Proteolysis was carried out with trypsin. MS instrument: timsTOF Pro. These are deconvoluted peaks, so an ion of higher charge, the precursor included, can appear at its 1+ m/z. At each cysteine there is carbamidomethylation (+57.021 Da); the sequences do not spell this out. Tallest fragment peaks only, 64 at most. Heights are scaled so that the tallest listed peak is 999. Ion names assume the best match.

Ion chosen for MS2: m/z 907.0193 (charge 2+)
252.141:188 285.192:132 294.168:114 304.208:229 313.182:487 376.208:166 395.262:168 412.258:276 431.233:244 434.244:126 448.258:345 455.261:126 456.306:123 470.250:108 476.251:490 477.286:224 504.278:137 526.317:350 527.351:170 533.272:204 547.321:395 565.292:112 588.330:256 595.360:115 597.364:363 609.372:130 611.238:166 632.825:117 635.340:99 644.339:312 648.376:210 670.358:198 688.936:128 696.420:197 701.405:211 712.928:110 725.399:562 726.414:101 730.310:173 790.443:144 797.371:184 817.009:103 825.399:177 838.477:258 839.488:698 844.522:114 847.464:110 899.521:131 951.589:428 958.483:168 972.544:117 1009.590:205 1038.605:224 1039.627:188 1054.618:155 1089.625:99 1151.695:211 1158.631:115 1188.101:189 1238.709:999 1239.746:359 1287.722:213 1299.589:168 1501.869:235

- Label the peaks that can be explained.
  y4 526.317, y6 725.399, y7 838.477, y8 951.589, y9 1038.605, y10 1151.695, y11 1238.709, y12++ 701.405, b4 313.182, b5 412.258, b13 1287.722, b15 1501.869, y2-H2O 294.168, b7-H2O 644.339, a4 285.192

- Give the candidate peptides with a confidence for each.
  AAGLVYSLSLLQATLHR, 99%